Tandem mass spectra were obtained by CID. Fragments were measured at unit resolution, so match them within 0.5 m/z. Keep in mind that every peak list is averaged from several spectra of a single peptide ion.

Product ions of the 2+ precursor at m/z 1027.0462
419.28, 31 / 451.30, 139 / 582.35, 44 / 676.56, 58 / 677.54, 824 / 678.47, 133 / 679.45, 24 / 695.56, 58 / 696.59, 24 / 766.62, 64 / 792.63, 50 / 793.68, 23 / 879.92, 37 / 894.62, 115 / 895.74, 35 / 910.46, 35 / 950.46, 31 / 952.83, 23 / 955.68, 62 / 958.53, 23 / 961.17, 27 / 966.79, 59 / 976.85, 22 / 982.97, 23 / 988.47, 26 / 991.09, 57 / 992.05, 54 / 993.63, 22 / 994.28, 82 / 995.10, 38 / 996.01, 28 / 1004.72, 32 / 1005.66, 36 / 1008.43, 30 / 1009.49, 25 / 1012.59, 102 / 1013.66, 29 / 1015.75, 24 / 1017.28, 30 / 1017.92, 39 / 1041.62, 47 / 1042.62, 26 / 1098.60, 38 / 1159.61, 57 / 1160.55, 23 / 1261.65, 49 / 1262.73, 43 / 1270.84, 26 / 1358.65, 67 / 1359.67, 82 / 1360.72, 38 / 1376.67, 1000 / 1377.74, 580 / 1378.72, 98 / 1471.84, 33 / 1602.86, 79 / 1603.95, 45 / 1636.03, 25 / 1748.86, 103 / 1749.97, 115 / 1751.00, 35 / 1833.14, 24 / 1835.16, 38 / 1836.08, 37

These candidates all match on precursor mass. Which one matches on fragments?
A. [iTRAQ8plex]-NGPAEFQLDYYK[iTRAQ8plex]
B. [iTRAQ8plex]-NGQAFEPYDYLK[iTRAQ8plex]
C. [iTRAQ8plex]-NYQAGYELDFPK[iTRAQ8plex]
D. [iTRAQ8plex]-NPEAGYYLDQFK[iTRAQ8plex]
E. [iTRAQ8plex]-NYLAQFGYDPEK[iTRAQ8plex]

Candidate E: [iTRAQ8plex]-NYLAQFGYDPEK[iTRAQ8plex]. Count of matched b and y ions: 4 for A, 5 for B, 7 for C, 3 for D and 19 for E.

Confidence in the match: confident, 99%
Annotation:
* 451.30 = y1
* 677.54 = y3
* 792.63 = y4
* 955.68 = y5
* 1012.59 = y6
* 1159.61 = y7
* 1471.84 = y10
* 419.28 = b1
* 582.35 = b2
* 695.56 = b3
* 766.62 = b4
* 894.62 = b5
* 1041.62 = b6
* 1098.60 = b7
* 1261.65 = b8
* 1376.67 = b9
* 1602.86 = b11
* 1270.84 = y8-NH3
* 1359.67 = b9-NH3
* 696.59 = b3 isotope
* 793.68 = y4 isotope
* 895.74 = b5 isotope
* 1042.62 = b6 isotope
* 1160.55 = y7 isotope
* 1262.73 = b8 isotope
* 1360.72 = b9-NH3 isotope
* 1377.74 = b9 isotope
* 1603.95 = b11 isotope